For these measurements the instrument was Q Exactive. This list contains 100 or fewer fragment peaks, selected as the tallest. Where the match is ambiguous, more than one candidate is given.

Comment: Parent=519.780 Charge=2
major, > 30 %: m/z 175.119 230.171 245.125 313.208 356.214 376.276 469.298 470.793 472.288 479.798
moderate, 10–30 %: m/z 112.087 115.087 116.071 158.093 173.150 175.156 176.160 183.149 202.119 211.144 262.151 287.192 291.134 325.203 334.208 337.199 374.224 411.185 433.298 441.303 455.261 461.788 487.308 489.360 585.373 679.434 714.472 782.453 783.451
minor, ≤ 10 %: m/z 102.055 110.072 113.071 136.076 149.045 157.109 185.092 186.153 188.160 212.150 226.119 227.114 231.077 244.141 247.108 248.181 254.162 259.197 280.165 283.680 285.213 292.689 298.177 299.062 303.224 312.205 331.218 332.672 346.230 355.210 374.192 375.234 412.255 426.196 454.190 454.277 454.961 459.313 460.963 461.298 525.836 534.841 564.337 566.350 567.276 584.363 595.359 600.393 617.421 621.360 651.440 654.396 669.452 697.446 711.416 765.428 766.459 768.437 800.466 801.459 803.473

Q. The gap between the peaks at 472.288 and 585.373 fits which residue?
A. Delta = 113.085; match: leucine or isoleucine (L/I) (residue mass 113.084).

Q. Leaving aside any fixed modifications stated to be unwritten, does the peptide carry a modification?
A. Yes, namely a TMT 6/10/11-plex tag on the N-terminus and phosphorylation on S2.

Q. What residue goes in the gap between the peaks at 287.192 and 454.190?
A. Spacing 166.998 -> serine (S) with phosphorylation, residue mass 166.998.

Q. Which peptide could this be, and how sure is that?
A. [+229.1629]-GS[+79.9663]IPISR 99%

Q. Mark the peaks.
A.
y1+	175.12
b3-H3PO4+	469.30
p-H3PO4++	470.79
cleaved tag	230.17
b2-H3PO4+	356.21
y4+	472.29
y2-NH3+	245.13
y1-NH3+	158.09
b1+	287.19
immonium R-NH3	112.09
y5+	585.37
y2+	262.15
b5-H3PO4+	679.43
y4-NH3+	455.26
a1+	259.20
b2+	454.19
y2-H2O+	244.14
PIS internal	298.18
y1-H2O+	157.11
y6-H3PO4+	654.40
y4-H2O+	454.28
y3+	375.23
b4-H3PO4+	566.35
b3+	567.28
PIS-H2O internal	280.17
a2+	426.20

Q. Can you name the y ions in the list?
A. y1, y2, y3, y4 and y5.

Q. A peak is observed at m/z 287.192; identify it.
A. Identity of m/z 287.192: b1+ - the first residue (G), charge 1+.